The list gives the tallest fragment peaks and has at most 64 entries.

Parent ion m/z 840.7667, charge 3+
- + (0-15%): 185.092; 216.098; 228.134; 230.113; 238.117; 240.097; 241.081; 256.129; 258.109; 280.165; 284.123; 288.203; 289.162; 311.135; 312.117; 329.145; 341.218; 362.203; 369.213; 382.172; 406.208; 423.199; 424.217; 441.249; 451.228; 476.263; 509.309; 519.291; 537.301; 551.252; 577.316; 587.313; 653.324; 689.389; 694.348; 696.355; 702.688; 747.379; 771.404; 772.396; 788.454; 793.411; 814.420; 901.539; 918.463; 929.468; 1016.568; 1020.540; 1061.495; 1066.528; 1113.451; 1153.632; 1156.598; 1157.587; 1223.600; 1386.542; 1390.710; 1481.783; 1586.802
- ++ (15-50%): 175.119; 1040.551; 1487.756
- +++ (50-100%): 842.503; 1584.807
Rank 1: QEAAPAPSALPPPVQHSAPSPQSQK
ID confidence: 90%
PTMs: none | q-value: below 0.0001 | Source protein: Synaptobrevin, putative/Pfam:PF00957 (A0A3Q0KKK3) | Location: 112-136 | Protein's organism: Schistosoma mansoni | Neutral mass: 2519.278 Da
Labelled peaks:
mz,ion
230.113,a2
238.117,internal APS-H2O
240.097,b2-H2O
241.081,b2-NH3
256.129,internal APS
258.109,b2
311.135,b3-H2O
312.117,b3-NH3
329.145,b3
362.203,y3
369.213,internal PSAL
382.172,b4-H2O
424.217,internal PAPSA
519.291,internal PPPVQ
537.301,internal PAPSAL
551.252,b6-NH3
587.313,y5
771.404,y7
918.463,b10-H2O
929.468,y9
1066.528,y10
1390.710,y13
1487.756,y14
1584.807,y15

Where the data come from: Sample source (organism): Schistosoma mansoni. Sample details: material: male head; time: adult, 45 days after mouse infection; sex: male. Digestion: trypsin.